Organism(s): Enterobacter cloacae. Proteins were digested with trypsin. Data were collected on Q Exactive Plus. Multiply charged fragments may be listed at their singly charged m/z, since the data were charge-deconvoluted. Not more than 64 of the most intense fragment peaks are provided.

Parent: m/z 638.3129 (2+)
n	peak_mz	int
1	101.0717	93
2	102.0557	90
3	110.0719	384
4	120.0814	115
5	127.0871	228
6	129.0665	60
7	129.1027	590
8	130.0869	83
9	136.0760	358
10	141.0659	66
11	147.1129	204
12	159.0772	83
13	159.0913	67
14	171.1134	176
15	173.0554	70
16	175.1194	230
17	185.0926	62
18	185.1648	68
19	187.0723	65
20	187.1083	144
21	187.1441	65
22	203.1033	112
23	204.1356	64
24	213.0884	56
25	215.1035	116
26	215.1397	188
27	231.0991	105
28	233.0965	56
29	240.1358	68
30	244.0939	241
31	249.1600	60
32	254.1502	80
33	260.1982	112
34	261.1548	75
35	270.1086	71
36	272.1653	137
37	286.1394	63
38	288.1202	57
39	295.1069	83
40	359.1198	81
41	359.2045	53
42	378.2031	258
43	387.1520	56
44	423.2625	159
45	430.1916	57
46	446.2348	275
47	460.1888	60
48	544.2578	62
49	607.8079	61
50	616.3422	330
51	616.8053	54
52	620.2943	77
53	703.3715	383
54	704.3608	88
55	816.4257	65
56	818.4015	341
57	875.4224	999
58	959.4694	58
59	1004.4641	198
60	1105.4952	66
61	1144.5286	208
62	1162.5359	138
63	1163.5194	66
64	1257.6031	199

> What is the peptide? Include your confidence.
LGTEGN(deam)SGISSPR
Conf.: high, 99%

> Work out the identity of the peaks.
[(102.06, "imm E"), (171.11, "b2"), (175.12, "y1"), (254.15, "b3-H2O"), (270.11, "int GTE-H2O"), (288.12, "int GTE"), (359.20, "y3"), (446.23, "y4"), (544.26, "y11-H2O^2+"), (616.34, "y6"), (703.37, "y7"), (818.40, "y8"), (875.42, "y9"), (1004.46, "b11"), (1144.53, "y12-H2O"), (1162.54, "y12")]

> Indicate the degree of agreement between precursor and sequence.
Using the theoretical m/z of 638.3124, one obtains an error of +0.8 ppm.

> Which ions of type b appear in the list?
b2 and b11.

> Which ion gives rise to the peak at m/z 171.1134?
At m/z 171.1134 the ion is b2, which denotes the first 2 residues (LG), charge 1+.

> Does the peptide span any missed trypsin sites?
There are none.